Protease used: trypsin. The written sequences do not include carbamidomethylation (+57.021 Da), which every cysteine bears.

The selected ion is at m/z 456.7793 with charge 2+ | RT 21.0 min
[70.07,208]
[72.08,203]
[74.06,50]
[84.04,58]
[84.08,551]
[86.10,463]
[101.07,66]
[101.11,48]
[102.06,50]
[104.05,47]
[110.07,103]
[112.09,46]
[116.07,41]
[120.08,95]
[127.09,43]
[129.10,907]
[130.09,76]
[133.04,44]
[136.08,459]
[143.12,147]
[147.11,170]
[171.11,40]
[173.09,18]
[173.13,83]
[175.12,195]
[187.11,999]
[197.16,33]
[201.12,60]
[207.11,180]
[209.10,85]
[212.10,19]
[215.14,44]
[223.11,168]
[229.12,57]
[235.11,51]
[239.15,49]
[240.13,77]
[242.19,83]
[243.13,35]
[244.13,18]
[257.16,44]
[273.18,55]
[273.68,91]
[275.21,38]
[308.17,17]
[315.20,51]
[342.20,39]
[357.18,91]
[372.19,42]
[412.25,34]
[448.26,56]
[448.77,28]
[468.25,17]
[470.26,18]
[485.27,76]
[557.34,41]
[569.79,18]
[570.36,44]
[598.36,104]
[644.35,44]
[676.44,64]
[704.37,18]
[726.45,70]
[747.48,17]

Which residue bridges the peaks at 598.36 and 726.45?
The peaks are 128.09 apart, matching lysine (K) with residue mass 128.09.

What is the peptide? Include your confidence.
KQDILKPA
P(correct): 0.98

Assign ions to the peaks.
y2 187.11 | y3 315.20 | b2 257.16 | b3 372.19 | b4 485.27 | b5 598.36 | b6 726.45 | b7++ 412.25 | b2-H2O 239.15 | b2-NH3 240.13 | b4-NH3 468.25 | a1 101.11 | a5 570.36 | precursor-NH3++ 448.26 | int(DIL) 342.20 | int(QDI) 357.18 | int(QDIL) 470.26 | imm(P) 70.07 | imm(Q-NH3) 84.04 | imm(K-NH3) 84.08 | imm(L/I) 86.10 | imm(Q) 101.07

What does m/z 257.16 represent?
The signal at m/z 257.16 corresponds to b2, namely the first 2 residues (KQ), charge 1+.

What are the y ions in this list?
y2 and y3.

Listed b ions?
b2, b3, b4, b5, b6 and b7.